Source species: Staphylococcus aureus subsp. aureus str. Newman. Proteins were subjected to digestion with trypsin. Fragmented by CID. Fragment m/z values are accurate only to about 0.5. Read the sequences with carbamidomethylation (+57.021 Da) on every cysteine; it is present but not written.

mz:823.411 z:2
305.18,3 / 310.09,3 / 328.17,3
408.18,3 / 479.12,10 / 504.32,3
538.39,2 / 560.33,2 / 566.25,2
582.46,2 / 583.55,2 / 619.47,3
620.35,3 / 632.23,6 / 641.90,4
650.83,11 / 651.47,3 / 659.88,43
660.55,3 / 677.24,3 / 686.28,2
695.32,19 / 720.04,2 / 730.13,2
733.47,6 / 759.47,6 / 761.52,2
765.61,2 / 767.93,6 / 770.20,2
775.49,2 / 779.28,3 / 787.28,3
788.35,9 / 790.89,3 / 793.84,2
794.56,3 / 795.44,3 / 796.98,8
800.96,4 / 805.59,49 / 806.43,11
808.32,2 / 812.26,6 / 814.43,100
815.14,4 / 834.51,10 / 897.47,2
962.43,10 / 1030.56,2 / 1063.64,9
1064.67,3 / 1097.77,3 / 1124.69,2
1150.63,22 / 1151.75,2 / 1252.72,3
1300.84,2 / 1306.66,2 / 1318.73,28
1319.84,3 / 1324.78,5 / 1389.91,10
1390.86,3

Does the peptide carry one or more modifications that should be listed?
No modifications to list.

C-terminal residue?
K = lysine.

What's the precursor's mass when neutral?
That works out to 1644.807 Da: (m/z − 1.00728) × 2.

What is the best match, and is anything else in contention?
QQAPASTQTTQQASAK
Assignment confidence: 99%

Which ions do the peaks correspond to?
305.18 y3; 328.17 b3; 408.18 b4-NH3; 504.32 y5; 566.25 b6-NH3; 650.83 y13-H2O^2; 659.88 y13^2; 695.32 y14^2; 733.47 y7; 759.47 y15^2; 794.56 b8-H2O; 814.43 prec-H2O^2; 834.51 y8; 962.43 y9; 1063.64 y10; 1064.67 y10 iso1; 1124.69 b11-H2O; 1150.63 y11; 1151.75 y11 iso1; 1252.72 b12-H2O; 1318.73 y13; 1319.84 y13 iso1; 1324.78 b13-NH3; 1389.91 y14; 1390.86 y14 iso1

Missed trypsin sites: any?
None.

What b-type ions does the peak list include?
b3.

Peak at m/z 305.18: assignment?
The peak at m/z 305.18 belongs to y3, i.e. the last 3 residues (SAK), charge 1+.